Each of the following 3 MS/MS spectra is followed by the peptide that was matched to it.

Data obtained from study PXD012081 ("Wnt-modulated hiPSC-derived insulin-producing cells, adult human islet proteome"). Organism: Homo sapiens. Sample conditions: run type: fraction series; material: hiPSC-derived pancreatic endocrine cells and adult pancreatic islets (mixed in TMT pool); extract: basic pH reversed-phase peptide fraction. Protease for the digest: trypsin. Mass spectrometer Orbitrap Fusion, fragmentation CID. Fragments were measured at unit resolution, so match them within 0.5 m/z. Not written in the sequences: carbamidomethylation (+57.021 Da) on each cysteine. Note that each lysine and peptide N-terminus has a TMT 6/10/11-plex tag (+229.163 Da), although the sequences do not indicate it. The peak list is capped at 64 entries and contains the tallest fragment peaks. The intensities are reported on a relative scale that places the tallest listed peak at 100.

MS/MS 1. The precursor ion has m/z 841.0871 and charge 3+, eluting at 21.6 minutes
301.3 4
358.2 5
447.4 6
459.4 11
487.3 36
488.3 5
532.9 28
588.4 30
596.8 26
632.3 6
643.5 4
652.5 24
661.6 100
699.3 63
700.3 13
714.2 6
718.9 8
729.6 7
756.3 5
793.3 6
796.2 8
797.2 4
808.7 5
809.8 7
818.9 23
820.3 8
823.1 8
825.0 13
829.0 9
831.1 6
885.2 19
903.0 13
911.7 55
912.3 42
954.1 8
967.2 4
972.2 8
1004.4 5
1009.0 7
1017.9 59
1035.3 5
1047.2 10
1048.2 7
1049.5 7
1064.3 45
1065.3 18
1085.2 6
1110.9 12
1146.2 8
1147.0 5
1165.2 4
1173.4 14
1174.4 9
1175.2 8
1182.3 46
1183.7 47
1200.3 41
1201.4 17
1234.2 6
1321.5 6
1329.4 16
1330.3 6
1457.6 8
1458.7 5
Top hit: AGEPDGESLDEQPSSSSSKR
Confidence: almost certain, 99%
Assignments:
y10++: 661.6
b5: 699.3
y17++: 1017.9
y15++: 911.7
b10-H2O: 1182.3
y8: 1064.3
b10: 1200.3
b3: 487.3
y8++: 532.9
y9++: 596.8
y10-H2O++ or y10-NH3++: 652.5
y13++: 818.9
b7: 885.2
y8 isotope: 1065.3
b10 isotope: 1201.4
b11: 1329.4
y15-H2O++: 903.0
b5 isotope: 700.3
y19++: 1110.9
b8: 972.2
y11++: 718.9
b12: 1457.6
y17-H2O++: 1009.0
y13-H2O++: 809.8
y10: 1321.5
y5: 793.3
b11 isotope: 1330.3
b9: 1085.2
b3 isotope: 488.3
b2: 358.2
b12 isotope: 1458.7
b6: 756.3

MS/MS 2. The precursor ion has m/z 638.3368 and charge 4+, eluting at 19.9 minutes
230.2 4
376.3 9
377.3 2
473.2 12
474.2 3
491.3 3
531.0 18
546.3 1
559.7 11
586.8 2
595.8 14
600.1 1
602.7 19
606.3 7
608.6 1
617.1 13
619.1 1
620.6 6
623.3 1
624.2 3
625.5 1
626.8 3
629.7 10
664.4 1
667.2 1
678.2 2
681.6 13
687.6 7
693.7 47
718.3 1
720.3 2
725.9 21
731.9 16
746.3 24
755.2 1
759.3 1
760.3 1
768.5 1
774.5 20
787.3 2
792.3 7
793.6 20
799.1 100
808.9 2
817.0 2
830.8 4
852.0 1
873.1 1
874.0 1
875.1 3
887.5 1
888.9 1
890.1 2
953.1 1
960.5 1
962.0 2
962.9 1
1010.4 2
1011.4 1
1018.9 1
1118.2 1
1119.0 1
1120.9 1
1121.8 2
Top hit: GADSGEEKEEGINREDK
Confidence: almost certain, 99%
Assignments:
y14+++: 693.7
b6: 746.3
b16+++ or y15-H2O+++: 725.9
b11++: 774.5
y11+++: 602.7
y7++: 531.0
y15+++: 731.9
y8++: 595.8
b5 or b8++: 617.1
b3: 473.2
y10+++: 559.7
y1: 376.3
b12++: 830.8
y2: 491.3
b7: 875.1
y1 isotope: 377.3

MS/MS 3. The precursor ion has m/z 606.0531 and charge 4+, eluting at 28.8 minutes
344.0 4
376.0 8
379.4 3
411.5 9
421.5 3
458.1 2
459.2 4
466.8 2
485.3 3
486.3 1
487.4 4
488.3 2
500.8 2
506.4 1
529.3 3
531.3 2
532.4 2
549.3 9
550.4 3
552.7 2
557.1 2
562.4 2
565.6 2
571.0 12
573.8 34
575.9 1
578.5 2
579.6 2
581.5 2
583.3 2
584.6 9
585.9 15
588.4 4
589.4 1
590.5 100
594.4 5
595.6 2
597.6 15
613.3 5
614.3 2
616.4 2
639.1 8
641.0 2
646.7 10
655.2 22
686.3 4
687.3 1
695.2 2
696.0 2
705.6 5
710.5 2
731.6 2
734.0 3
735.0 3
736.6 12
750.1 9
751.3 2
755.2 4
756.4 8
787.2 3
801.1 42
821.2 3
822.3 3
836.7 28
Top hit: ASVEKGDYYEAHQM(+15.99)YR
Confidence: almost certain, 99%
Assignments:
b10++: 801.1
b7++: 573.8
b11++: 836.7
b8++: 655.2
b9++: 736.6
b13+++ or b8-NH3++: 646.7
b15+++ or y5: 750.1
y6++: 411.5
y4: 613.3
y3: 485.3
y4 isotope: 614.3